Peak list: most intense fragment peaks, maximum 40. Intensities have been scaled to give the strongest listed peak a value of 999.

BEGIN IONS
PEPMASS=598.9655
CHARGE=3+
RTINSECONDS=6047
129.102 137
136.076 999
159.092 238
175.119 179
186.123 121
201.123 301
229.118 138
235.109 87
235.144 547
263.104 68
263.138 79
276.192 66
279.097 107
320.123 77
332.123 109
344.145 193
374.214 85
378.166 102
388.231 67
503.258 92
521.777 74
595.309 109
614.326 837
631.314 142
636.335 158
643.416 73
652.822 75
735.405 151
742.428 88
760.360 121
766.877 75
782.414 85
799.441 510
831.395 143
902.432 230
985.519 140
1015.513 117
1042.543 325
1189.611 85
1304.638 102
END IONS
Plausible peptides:
- VYDIDFGWGKPENVR (confidence 99%)
Modifications: none
Theoretical neutral mass: 1793.8737 Da
Error: +0.5 ppm
Share of listed intensity explained: 77%
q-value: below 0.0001
Residues whose order the peaks leave open: V1-Y2, G9-K10, P11-E12, N13-V14
Fragment annotation:
mz,ion
136.076,immonium Y
159.092,immonium W
175.119,y1
186.123,internal GK
201.123,internal DI-CO
229.118,internal DI
235.109,internal DF-CO
235.144,a2
263.104,internal DF
263.138,b2
279.097,internal YD
320.123,internal DFG
344.145,internal DID
378.166,b3
388.231,y3
521.777,y9^2
595.309,y10^2
614.326,y5
652.822,y11^2
766.877,y13^2
782.414,y7-NH3
799.441,y7
985.519,y8
1042.543,y9
1189.611,y10
1304.638,y11
Likely also present: GQGGIQQLLAAEQEAQR, 3+, precursor 599.65. Ions: y3 374.214, y4 503.258, y5 631.314, y6 760.360, y7 831.395, y8 902.432, y9 1015.513

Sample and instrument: Biological source: Glycine max. Sample conditions: material: leaf; setting: growth chamber, vermiculite; time: 28 days after planting. enzyme=trypsin. Source instrument: Q Exactive HF.